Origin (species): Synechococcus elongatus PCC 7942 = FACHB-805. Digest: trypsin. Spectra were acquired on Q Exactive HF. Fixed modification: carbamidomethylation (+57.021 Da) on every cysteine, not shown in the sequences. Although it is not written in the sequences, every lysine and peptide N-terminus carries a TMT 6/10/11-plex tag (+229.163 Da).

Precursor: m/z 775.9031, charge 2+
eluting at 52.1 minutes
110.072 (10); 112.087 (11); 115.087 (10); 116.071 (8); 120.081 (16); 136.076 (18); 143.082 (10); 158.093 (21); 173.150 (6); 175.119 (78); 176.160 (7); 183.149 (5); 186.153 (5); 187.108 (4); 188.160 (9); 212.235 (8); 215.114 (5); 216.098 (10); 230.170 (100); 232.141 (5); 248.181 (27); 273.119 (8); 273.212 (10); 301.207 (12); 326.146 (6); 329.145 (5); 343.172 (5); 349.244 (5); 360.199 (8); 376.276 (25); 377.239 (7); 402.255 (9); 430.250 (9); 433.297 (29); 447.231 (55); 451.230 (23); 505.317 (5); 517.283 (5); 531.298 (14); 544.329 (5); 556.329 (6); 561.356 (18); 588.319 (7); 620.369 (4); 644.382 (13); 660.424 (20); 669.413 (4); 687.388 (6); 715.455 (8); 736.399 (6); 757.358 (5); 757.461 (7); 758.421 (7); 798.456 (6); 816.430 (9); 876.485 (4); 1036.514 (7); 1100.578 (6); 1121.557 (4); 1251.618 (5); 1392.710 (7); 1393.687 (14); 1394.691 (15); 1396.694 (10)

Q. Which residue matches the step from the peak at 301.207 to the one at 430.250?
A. The gap amounts to 129.043; the matching residue is glutamate (E) at residue mass 129.043.

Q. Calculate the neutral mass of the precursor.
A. That works out to 1549.792 Da: (m/z − 1.00728) × 2.

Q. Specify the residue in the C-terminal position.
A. Arginine, symbol R.

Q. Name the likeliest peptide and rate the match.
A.
  AETILNNDFER (near certain, 99%)

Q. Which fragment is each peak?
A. 112.09 = imm. R-17; 120.08 = imm. F; 158.09 = y1-17; 175.12 = y1; 230.17 = intact tag; 273.21 = a1; 301.21 = b1; 402.26 = a2; 430.25 = b2; 451.23 = y3; 531.30 = b3; 644.38 = b4; 757.46 = b5; 1100.58 = b8; 1121.56 = y9

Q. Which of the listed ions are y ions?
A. y1, y3 and y9.

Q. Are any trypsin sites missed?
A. Count: 0.